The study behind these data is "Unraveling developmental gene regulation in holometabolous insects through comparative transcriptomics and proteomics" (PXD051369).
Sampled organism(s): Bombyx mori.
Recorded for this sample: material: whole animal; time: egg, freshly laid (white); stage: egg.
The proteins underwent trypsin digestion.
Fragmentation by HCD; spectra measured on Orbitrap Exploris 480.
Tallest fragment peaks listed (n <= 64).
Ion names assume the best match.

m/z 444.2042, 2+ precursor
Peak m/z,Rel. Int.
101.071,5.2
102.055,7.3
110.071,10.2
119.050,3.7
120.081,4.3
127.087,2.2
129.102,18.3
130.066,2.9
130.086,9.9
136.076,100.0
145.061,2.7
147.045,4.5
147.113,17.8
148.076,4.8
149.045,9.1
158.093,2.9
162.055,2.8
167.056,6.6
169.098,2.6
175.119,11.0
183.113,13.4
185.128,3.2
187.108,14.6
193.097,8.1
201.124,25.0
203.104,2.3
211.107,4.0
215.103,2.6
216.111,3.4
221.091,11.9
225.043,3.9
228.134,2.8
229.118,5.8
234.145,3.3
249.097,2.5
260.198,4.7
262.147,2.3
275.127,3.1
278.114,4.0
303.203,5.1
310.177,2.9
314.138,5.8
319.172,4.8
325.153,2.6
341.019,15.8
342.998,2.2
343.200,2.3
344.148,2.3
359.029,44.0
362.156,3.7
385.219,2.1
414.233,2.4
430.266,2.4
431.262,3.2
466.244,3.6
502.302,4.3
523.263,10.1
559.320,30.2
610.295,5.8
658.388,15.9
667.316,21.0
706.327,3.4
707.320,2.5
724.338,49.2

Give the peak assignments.
immonium Y (136.076); y8+ (724.338); y7+ (667.316); b2+ (221.091); y1+ (175.119); y5+ (523.263); a2+ (193.097); y6+ (610.295); y3+ (319.172); immonium F (120.081); b3+ (278.114); y4+ (466.244); y8-H2O+ (706.327); y1-NH3+ (158.093); internal GS (145.061); y7-H2O++ (325.153)

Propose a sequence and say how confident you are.
YGGSGFGSR
How sure: 99%

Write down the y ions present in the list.
y1, y3, y4, y5, y6, y7 and y8.